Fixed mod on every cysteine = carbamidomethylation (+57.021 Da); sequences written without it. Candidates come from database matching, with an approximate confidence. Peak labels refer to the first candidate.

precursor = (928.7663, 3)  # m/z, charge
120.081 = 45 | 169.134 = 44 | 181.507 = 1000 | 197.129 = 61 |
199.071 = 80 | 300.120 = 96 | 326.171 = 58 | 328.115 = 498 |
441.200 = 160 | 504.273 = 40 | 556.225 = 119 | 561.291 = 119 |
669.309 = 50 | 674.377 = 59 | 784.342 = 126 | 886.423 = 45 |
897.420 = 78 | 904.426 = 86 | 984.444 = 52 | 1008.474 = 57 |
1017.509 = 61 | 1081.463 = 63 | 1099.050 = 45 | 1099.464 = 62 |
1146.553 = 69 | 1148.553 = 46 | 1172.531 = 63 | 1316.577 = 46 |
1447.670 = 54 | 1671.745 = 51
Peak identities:
m/z 504.273: y4
m/z 561.291: y5 +G
m/z 674.377: y6 +L
m/z 904.426: y8 +DD
m/z 1017.509: y9 +L
m/z 1146.553: y10 +E
m/z 1447.670: y13 +SDV
m/z 1172.531: y21^2
m/z 199.071: b2 +[+26.0157]-DG
m/z 328.115: b3 +E
m/z 441.200: b4 +L
m/z 886.423: y8-H2O
m/z 300.120: a3
m/z 169.134: PV-CO internal
m/z 197.129: PV internal
m/z 326.171: PVE internal
m/z 556.225: PVEDD internal
m/z 669.309: PVEDDI internal
Top candidate: [+26.0157]-DGELPVEDDIDLSDVELDDLGKDEL
How sure: 40%
Competing matches: other, probability 60%
Neutral mass: 2783.277 Da

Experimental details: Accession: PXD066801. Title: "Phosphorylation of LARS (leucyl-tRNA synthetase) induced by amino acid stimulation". Sample origin: Homo sapiens. Digestion protease: trypsin. The data come from Orbitrap Eclipse.